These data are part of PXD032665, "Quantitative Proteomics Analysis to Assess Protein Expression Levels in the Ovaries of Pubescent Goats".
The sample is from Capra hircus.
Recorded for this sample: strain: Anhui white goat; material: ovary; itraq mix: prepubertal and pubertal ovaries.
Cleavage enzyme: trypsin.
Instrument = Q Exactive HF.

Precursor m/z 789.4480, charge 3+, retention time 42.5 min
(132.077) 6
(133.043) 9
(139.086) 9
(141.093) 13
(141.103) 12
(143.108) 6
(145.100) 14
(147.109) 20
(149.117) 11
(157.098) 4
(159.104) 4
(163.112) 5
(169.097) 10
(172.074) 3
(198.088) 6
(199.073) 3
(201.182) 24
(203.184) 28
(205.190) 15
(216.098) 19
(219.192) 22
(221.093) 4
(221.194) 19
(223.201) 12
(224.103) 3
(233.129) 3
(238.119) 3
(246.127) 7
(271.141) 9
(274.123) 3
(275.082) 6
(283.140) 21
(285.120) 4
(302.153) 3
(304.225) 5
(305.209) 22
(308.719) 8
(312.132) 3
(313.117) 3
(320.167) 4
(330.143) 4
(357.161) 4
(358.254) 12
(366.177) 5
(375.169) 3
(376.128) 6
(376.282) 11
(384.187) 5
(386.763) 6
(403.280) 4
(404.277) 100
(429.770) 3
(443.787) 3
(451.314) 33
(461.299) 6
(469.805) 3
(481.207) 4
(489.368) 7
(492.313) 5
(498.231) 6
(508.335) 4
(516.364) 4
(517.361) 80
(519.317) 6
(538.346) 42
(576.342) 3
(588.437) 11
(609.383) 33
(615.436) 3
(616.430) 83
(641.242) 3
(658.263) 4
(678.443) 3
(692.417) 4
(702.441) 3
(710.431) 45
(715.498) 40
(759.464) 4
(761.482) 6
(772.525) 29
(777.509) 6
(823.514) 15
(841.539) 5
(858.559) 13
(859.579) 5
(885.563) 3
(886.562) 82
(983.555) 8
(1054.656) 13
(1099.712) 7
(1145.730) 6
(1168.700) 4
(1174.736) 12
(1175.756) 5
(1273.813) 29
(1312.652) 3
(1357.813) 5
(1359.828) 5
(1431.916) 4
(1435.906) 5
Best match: [iTRAQ8plex]-VIVVGNPANTNC[Carbamidomethyl]LTASK[iTRAQ8plex]
Posterior probability: 0.99
Theoretical neutral mass: 2365.3249 Da
Error: -1.1 ppm
Explained intensity: 62%
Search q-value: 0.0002
Order taken from the database: P7-A8, T10-N11
Peak annotations:
133.043: Imm-C(cam)
141.103: int. PA-28
157.098: int. VG
169.097: int. PA
198.088: int. NT-18
216.098: int. NT
246.127: int. C[Carbamidomethyl]L-28
271.141: int. VGN
274.123: int. C[Carbamidomethyl]L
283.140: int. NPA
305.209: cleaved tag
375.169: int. C[Carbamidomethyl]LT
376.128: int. TNC[Carbamidomethyl]
376.282: a1
384.187: int. PANT
404.277: b1
451.314: y1
489.368: a2
498.231: int. PANTN
517.361: b2
538.346: y2
588.437: a3
609.383: y3
616.430: b3
692.417: y4-18
710.431: y4
715.498: b4
772.525: b5
823.514: y5
886.562: b6
983.555: y6
1054.656: b8
1168.700: b9